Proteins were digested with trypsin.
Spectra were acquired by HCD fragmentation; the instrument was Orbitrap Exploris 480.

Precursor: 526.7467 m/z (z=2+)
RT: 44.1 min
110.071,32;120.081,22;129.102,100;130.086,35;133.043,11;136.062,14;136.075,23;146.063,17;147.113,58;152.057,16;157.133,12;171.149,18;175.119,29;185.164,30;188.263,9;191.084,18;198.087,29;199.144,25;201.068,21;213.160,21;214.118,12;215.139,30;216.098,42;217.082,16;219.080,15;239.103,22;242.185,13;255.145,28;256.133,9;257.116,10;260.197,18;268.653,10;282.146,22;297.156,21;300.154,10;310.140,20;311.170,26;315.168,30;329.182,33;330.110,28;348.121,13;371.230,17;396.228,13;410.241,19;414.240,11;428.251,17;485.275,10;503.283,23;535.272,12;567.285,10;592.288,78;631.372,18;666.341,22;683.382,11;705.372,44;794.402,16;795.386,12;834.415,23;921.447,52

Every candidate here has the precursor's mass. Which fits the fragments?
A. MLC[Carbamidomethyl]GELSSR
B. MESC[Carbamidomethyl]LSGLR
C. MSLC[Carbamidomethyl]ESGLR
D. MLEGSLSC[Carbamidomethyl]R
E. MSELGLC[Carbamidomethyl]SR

E, that is, MSELGLC[Carbamidomethyl]SR.

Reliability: 0.99
Annotated peaks:
175.119	y1
592.288	y5
705.372	y6
834.415	y7
921.447	y8
219.080	b2
348.121	b3
201.068	b2-H2O
330.110	b3-H2O
191.084	a2
282.146	internal ELG-H2O
300.154	internal ELG
133.043	Imm-C(cam)